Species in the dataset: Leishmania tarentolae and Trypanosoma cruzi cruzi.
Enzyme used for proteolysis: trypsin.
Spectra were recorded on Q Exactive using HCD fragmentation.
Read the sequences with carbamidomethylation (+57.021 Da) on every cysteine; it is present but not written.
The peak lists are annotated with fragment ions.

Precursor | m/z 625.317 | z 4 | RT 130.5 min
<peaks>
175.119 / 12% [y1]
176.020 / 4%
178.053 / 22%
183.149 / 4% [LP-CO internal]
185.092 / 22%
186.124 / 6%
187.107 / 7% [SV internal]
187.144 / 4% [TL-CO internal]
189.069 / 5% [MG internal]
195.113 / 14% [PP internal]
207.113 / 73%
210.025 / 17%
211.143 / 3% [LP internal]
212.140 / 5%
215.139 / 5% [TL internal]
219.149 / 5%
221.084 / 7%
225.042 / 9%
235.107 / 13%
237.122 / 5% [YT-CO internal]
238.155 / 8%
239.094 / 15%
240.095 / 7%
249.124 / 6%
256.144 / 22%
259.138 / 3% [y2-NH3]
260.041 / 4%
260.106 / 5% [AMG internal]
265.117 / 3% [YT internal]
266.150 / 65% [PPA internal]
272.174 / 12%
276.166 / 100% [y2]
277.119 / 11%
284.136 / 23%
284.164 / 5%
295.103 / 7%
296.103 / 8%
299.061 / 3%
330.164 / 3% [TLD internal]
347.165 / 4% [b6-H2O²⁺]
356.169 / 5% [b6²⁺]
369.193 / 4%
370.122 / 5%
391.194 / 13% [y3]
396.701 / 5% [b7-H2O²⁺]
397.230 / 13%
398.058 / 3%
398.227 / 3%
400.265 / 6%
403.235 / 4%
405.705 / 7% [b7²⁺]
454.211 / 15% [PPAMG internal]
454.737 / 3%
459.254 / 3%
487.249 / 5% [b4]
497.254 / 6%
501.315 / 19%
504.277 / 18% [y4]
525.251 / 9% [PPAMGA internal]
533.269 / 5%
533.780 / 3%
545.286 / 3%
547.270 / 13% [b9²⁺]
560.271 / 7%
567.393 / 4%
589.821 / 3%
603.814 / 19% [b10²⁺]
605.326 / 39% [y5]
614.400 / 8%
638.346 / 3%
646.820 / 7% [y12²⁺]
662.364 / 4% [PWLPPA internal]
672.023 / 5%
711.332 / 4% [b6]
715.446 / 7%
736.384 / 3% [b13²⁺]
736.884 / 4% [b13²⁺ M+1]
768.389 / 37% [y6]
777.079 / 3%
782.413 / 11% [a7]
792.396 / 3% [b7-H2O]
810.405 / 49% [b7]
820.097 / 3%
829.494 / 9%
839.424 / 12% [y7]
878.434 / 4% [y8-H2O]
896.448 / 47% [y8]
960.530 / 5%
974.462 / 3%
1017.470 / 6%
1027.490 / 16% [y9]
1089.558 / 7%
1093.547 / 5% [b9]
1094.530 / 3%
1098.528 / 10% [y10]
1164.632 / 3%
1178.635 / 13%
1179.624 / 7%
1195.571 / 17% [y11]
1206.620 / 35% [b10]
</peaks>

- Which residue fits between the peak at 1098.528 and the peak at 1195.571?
  Gap of 97.043 observed, consistent with residue mass 97.053 for proline (P).

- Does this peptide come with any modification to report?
  No modification to report.

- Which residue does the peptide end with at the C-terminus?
  That is arginine (R).

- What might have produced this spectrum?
  RCGLHSVPWLPPAMGAYTLDTR, 99%
Looks chimeric with: SFPSVFELNSPSRWNVGKEMNTLTKPR (5+), giving 235.11 [b2] | 272.17 [y2] | 400.27 [y3] | 501.32 [y4] | 614.40 [y5] | 715.45 [y6] | 829.49 [y7] | 960.53 [y8]